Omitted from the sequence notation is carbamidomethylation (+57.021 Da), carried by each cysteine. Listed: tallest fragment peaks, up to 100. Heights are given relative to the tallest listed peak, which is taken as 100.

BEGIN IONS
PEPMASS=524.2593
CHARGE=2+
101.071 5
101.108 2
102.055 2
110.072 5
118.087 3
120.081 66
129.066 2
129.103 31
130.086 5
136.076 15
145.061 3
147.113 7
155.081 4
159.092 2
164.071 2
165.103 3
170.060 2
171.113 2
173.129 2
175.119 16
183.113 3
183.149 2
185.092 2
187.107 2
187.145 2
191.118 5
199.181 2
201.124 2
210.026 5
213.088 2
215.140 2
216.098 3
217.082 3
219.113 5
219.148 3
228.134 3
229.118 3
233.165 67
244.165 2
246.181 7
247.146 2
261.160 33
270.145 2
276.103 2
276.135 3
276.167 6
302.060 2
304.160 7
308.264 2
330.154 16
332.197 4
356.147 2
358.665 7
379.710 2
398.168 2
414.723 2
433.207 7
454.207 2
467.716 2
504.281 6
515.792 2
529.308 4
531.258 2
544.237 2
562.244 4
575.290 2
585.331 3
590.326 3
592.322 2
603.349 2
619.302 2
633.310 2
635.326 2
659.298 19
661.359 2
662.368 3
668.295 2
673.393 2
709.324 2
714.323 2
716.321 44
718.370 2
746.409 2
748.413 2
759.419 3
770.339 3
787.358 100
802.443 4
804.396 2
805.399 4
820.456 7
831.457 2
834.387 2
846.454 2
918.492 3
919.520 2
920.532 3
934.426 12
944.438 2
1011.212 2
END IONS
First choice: LFAGPEEER, 99%
Chemical formula: C46H70N12O16
Mass error: +0.7 ppm
Bond coverage: 8 of 8
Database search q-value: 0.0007
From protein: Membrane protein insertase YidC (yidC, Q2STM0)
Position in protein: 320-328
Residues the ladder does not order: none
Fragment ions: 101.07 = internal AG-CO, 102.06 = imm E, 120.08 = imm F, 129.07 = internal AG, 155.08 = internal GP, 175.12 = y1, 191.12 = internal FA-CO, 219.11 = internal FA, 233.17 = a2, 261.16 = b2, 276.14 = internal FAG, 304.16 = y2, 330.15 = y5²⁺, 332.20 = b3, 356.15 = internal PEE, 358.67 = y6²⁺, 433.21 = y3, 467.72 = y8²⁺, 544.24 = y4-H2O, 562.24 = y4, 659.30 = y5, 716.32 = y6, 770.34 = y7-NH3, 787.36 = y7, 934.43 = y8

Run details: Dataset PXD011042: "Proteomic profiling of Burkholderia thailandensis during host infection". Species in the dataset: Homo sapiens and Burkholderia thailandensis. Experimental condition: extract: total lysate (input); fraction: gel band 9. Protease used: trypsin. The instrument was Q Exactive.